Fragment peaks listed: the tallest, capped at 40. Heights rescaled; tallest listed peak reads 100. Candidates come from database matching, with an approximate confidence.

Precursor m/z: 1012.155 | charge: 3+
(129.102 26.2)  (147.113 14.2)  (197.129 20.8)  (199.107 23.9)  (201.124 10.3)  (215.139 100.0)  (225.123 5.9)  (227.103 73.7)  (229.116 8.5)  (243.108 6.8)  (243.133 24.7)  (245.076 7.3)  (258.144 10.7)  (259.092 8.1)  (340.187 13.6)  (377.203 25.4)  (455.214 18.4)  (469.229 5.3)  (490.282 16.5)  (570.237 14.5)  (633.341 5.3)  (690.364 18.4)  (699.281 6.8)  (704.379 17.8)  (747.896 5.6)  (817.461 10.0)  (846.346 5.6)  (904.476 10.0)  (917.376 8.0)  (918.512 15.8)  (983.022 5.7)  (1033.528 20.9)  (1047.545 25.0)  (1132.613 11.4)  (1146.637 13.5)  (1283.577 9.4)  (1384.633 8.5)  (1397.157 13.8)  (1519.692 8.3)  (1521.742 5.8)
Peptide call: ELPELDDEFAKDIDEEVETLAE[Methyl]LTEK
Chance of being right: 40%
Observed mass: 3033.443 Da
Ions assigned:
(129.102 26.2) [y1-H2O]  (147.113 14.2) [y1]  (197.129 20.8) [n/a]  (199.107 23.9) [internal PE-CO]  (201.124 10.3) [internal LD-CO]  (215.139 100.0) [a2]  (225.123 5.9) [b2-H2O]  (227.103 73.7) [internal PE]  (229.116 8.5) [internal LD]  (243.108 6.8) [n/a]  (243.133 24.7) [b2]  (245.076 7.3) [internal DE]  (258.144 10.7) [y2-H2O]  (259.092 8.1) [internal EE]  (340.187 13.6) [b3]  (377.203 25.4) [y3]  (455.214 18.4) [internal PELD]  (469.229 5.3) [b4]  (490.282 16.5) [y4]  (570.237 14.5) [internal PELDD]  (633.341 5.3) [y5]  (690.364 18.4) [n/a]  (699.281 6.8) [internal PELDDE]  (704.379 17.8) [y6]  (747.896 5.6) [n/a]  (817.461 10.0) [y7]  (846.346 5.6) [n/a]  (904.476 10.0) [n/a]  (917.376 8.0) [n/a]  (918.512 15.8) [y8]  (983.022 5.7) [n/a]  (1033.528 20.9) [n/a]  (1047.545 25.0) [y9]  (1132.613 11.4) [n/a]  (1146.637 13.5) [y10]  (1283.577 9.4) [n/a]  (1384.633 8.5) [b12-H2O]  (1397.157 13.8) [n/a]  (1519.692 8.3) [n/a]  (1521.742 5.8) [n/a]

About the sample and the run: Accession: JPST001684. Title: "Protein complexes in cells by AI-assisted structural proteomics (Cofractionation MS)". Organism of origin: Bacillus subtilis subsp. subtilis str. 168. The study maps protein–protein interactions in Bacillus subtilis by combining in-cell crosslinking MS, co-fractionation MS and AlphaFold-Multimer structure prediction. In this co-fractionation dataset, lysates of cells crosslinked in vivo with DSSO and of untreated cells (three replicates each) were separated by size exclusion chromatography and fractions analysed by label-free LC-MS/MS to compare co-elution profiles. Recorded for this sample: strain: 168. Cleavage enzyme: trypsin. Acquisition instrument: Q Exactive.